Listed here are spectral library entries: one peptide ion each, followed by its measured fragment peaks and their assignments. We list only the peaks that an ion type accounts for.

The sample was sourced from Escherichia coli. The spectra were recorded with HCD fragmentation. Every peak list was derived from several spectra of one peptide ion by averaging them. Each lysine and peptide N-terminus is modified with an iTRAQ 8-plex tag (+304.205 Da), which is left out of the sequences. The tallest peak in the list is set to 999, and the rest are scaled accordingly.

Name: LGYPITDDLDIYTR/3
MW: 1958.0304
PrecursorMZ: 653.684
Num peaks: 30
136.076 999 immonium Y
158.093 62 y1-NH3
175.120 287 y1
183.150 493 int PI-CO
201.124 78 int DL-CO
211.145 147 int PI
215.140 54 int IT
217.083 69 int TD
229.119 64 int DL
259.141 79 y2-NH3
276.168 67 y2
305.211 144 tag ion
312.193 68 int PIT
332.110 104 int TDD
344.147 52 int DDL
390.300 56 a1
418.296 273 b1
422.205 58 y3-NH3
439.232 143 y3
475.318 816 b2
552.317 372 y4
610.387 364 a3
638.382 865 b3
667.344 224 y5
780.430 198 y6
848.518 75 b5
895.454 168 y7
1010.484 157 y8
1111.533 422 y9
1224.616 72 y10
Estimated probability: 99%